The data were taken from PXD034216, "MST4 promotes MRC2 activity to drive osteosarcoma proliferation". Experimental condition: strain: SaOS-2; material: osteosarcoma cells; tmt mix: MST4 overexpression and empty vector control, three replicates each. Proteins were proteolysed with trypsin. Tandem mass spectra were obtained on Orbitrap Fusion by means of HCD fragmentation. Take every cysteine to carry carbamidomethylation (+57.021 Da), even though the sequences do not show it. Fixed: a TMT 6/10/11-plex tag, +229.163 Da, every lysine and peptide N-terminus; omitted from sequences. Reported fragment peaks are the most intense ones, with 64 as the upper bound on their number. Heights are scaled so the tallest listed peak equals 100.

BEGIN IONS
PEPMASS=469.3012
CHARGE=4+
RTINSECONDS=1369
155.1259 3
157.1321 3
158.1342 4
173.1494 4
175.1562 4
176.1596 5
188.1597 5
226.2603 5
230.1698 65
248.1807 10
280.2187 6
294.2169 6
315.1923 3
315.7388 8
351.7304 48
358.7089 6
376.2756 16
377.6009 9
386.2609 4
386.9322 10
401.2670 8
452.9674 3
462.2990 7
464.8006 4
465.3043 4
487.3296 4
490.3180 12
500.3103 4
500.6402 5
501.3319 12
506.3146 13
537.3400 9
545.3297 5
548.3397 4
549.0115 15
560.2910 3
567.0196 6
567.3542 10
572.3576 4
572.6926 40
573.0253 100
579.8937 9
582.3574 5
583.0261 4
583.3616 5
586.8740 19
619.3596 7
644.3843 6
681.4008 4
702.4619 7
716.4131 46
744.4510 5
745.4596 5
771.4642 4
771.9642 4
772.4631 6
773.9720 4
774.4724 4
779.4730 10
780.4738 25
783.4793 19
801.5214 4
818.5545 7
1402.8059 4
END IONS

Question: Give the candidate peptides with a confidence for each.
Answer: KDVKPENK
Estimated probability: 99%

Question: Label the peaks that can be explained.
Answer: cleaved tag 230.1698 | b1++ 294.2169 | b2++ 351.7304 | y4++ 358.7089 | y1 376.2756 | b4+++ 386.9322 | b3++ 401.2670 | b6+++ 462.2990 | p-H2O++++ 464.8006 | y2 490.3180 | b7+++ 500.3103 | b7+++ M+1 500.6402 | y5++ 537.3400 | internal DVK 572.3576 | b4++ 579.8937 | y6++ 586.8740 | y3 619.3596 | y7++ 644.3843 | y4 716.4131 | b3 801.5214

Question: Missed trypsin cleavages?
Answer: Yes, 1: after K1.

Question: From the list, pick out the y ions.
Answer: y1, y2, y3, y4, y5, y6 and y7.

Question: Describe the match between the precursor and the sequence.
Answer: From the calculated m/z, 469.3025, an error of -2.7 ppm follows.

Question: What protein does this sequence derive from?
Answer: Periphilin-1 (PPHLN1, Q8NEY8), residues 450 to 457.